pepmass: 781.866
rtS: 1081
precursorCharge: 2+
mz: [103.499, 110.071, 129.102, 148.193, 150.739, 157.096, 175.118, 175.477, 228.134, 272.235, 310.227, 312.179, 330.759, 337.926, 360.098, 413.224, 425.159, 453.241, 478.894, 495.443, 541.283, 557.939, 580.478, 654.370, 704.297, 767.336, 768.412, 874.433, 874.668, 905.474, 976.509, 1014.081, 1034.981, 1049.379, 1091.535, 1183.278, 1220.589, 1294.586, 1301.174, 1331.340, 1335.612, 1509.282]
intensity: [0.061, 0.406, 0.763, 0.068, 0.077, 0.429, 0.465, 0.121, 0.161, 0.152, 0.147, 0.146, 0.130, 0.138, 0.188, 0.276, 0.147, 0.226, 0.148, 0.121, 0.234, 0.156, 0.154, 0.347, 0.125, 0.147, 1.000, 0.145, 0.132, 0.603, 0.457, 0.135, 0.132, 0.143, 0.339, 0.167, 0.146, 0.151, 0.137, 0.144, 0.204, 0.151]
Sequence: GVADEDAHNIQTHR (confident)
Mods: none
Molecular formula: C63H99N23O24
Intensity explained: 64%
Observed mass: 1561.717 Da
Order not fixed by the main ion series: G1-V2
Explained peaks: 768.41 [y6], 129.10 [a2], 905.47 [y7], 175.12 [y1], 976.51 [y8], 157.10 [b2], 110.07 [H immonium], 654.37 [y5], 1091.54 [y9], 413.22 [y3], 541.28 [y4], 453.24 [y7 2+], 1335.61 [y11], 228.13 [b3], 1220.59 [y10], 312.18 [y2]

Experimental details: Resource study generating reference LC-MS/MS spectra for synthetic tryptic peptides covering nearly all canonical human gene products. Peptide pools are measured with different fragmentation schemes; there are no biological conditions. Experimental condition: run type: standard. Which fragmentation method? HCD. Sample: chemically synthesised peptides.